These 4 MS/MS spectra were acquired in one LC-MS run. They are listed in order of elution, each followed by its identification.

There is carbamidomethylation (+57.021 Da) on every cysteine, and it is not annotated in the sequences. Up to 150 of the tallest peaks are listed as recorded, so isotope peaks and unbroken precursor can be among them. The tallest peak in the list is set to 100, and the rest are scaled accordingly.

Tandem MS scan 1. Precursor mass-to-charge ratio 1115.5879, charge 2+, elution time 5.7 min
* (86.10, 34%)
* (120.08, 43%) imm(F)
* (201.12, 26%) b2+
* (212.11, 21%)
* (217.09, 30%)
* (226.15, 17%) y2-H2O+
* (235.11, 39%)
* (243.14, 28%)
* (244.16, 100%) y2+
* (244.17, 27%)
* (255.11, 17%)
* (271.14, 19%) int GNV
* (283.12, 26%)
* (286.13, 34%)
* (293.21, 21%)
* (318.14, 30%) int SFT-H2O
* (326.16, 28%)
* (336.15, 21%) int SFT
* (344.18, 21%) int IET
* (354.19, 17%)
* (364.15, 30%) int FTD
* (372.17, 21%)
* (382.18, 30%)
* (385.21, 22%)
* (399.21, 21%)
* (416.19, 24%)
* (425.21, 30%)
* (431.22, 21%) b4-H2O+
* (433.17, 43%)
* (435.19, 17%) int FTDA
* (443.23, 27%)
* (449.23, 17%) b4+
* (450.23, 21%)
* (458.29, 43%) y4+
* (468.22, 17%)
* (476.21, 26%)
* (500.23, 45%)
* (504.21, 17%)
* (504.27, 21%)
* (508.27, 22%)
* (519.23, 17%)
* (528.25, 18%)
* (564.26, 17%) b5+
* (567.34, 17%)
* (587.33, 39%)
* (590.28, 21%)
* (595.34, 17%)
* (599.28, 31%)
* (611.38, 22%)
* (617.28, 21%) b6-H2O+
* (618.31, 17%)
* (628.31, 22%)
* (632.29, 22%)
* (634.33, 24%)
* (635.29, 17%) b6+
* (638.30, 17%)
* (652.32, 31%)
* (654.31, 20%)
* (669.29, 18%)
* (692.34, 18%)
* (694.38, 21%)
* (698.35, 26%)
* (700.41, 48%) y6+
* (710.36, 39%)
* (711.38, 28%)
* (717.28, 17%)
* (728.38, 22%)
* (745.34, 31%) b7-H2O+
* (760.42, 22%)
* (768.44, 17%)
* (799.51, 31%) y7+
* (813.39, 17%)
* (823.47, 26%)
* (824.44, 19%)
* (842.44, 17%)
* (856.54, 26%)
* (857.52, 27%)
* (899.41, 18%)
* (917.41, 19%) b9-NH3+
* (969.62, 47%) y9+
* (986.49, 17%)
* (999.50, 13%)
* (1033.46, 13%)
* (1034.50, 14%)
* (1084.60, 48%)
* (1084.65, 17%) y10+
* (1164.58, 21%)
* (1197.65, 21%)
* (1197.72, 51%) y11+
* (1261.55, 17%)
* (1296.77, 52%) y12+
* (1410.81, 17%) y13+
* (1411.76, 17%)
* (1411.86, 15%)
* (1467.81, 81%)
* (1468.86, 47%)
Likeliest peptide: LSFTDAQGNVIDLGVIETIPK
Match confidence: secure, 99%
Other candidates: -

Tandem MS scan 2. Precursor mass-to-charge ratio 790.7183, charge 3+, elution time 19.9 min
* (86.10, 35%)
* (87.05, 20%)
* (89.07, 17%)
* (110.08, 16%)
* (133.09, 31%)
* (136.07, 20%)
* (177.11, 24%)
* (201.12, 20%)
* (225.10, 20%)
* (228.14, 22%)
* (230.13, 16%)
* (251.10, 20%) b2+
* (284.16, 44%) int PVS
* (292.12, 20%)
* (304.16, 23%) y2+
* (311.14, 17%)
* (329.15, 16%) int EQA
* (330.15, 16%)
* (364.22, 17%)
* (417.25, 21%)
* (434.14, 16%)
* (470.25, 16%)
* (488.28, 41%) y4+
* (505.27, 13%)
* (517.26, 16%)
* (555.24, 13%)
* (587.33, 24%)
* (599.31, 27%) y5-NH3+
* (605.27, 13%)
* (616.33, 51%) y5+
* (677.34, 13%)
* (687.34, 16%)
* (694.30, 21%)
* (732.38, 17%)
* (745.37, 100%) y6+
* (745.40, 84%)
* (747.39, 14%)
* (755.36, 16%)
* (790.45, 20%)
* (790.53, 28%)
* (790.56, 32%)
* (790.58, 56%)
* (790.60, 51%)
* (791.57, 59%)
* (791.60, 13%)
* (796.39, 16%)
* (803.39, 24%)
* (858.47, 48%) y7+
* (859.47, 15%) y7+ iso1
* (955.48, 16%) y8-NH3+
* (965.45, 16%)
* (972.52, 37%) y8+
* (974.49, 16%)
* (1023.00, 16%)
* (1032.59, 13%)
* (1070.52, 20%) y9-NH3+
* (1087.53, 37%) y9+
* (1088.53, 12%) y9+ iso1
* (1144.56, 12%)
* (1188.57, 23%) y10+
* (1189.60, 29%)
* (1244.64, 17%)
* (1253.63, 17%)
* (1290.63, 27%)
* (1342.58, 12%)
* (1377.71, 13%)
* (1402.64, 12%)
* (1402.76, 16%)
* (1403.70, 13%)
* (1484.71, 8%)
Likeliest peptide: YSMPVSFGVLTTDNIEQAIER
Match confidence: probable, 90%
Other candidates: -
Protein: 6,7-dimethyl-8-ribityllumazine synthase (ribH, O24854)

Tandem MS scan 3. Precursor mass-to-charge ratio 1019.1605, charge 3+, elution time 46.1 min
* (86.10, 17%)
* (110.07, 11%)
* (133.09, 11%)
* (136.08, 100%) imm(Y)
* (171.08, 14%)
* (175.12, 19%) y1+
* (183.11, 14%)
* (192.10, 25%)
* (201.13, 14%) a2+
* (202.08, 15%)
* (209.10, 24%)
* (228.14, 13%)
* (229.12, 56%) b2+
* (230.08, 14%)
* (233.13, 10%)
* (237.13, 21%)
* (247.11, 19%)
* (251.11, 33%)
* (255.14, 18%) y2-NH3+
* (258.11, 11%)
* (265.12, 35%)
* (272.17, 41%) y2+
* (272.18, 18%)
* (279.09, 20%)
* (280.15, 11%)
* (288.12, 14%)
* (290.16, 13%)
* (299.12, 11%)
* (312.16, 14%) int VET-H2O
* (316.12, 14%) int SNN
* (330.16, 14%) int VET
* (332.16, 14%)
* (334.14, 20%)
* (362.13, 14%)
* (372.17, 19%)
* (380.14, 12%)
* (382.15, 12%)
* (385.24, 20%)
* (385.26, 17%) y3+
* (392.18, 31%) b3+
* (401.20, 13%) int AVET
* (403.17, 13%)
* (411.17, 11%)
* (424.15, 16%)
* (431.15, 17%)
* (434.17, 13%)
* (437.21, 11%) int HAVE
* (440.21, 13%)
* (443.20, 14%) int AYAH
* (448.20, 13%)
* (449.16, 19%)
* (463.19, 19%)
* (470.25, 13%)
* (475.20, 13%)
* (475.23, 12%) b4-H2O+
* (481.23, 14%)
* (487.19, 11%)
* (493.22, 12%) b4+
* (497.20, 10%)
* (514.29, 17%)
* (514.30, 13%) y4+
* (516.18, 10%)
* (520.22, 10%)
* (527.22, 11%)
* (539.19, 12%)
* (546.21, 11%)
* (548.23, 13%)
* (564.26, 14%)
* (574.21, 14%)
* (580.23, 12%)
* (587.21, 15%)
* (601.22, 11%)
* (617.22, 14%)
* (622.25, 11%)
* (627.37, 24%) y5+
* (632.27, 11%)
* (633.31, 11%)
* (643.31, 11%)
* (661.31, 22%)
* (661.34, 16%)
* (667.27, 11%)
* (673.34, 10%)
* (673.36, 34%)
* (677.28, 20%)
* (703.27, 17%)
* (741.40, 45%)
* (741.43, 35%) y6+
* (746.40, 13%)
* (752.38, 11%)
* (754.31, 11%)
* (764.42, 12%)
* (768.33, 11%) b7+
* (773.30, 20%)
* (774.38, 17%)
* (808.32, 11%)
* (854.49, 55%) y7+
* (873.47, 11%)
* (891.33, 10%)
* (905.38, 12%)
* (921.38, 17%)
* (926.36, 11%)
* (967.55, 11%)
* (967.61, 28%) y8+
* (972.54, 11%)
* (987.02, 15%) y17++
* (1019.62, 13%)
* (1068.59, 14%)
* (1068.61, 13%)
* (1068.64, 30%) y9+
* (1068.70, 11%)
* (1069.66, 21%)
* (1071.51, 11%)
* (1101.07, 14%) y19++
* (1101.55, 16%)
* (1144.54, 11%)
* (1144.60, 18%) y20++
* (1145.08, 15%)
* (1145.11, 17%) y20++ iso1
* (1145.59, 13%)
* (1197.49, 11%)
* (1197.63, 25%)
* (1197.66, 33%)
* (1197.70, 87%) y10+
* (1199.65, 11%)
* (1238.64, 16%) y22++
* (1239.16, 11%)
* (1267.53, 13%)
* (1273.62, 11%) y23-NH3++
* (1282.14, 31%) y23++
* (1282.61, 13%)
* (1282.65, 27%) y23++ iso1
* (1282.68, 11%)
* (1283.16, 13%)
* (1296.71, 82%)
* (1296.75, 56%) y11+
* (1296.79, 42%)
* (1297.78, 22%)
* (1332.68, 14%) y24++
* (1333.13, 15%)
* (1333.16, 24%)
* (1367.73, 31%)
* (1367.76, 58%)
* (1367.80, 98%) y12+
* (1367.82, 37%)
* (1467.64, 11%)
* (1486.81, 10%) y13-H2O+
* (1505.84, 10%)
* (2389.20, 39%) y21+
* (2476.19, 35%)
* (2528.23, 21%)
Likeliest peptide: LDYTSSTSNNYAYAHAVETLLNLEIPR
Match confidence: secure, 99%
Other candidates: -
Protein: NADH-quinone oxidoreductase subunit D (nuoD, A0A0J8JSC8)

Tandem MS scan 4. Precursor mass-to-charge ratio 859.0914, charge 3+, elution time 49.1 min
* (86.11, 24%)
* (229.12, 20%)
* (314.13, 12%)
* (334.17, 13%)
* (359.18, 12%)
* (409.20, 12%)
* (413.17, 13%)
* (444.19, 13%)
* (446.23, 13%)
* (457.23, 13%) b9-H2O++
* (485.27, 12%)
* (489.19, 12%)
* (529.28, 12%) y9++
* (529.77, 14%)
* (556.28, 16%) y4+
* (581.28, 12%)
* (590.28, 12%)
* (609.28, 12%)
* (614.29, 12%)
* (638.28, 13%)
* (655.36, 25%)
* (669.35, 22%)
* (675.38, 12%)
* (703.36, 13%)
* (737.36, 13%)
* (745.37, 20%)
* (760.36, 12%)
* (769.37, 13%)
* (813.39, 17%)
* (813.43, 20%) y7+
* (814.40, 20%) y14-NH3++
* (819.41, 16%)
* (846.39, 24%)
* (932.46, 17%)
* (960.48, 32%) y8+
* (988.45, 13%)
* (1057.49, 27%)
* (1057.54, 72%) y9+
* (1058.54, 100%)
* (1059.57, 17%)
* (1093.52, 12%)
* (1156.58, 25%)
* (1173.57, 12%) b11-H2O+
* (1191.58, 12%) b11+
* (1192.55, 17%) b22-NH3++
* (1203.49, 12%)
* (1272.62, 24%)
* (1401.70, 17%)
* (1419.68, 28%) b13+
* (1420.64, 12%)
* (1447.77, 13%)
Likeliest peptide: EFGLGKGEIMEIDVPFGSIFAYR
Match confidence: probable, 90%
Other candidates: -

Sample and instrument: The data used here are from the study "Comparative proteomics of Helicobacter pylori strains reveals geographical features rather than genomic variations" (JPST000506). Conditions of this sample: organism: Helicobacter pylori. The sample was digested using trypsin.